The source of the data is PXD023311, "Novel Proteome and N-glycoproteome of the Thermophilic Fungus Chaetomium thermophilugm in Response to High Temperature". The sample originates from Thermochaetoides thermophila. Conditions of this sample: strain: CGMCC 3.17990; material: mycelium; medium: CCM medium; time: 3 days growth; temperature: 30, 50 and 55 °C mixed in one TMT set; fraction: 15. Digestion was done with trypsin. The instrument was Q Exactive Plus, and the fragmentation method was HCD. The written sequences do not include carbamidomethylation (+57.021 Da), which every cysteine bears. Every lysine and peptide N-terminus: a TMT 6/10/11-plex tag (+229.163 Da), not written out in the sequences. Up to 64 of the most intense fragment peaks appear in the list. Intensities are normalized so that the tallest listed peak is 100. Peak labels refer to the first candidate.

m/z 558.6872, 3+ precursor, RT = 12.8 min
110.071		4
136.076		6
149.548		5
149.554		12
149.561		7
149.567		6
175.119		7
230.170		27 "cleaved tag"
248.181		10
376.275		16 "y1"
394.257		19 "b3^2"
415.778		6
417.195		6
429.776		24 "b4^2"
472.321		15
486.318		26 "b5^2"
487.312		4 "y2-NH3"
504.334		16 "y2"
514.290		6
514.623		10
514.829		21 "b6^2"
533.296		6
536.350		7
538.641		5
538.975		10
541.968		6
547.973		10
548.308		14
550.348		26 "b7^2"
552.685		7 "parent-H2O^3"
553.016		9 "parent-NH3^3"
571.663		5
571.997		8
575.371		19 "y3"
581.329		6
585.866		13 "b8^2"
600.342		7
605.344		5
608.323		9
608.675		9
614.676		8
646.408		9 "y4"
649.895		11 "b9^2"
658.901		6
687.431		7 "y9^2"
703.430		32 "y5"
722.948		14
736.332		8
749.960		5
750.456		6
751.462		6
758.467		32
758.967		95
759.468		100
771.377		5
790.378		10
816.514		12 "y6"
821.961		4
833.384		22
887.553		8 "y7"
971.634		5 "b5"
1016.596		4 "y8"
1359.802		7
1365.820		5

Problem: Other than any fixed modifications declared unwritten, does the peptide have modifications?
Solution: No modifications to list.

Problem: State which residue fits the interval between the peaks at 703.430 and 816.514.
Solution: Subtraction gives 113.084, which matches the residue mass of leucine or isoleucine (L/I) (113.084).

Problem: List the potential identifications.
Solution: AKEALGAAQK (99%)

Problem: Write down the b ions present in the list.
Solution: b3, b4, b5, b6, b7, b8 and b9.

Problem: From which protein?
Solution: Tubulin-specific chaperone A (CTHT_0054210, G0SBN5, Chaetomium thermophilum), residues 106 to 115.

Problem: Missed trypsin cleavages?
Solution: Missed cleavages: 1; C-terminal to K2.

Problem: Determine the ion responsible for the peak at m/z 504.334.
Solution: What appears at m/z 504.334 is y2, namely the last 2 residues (QK), charge 1+.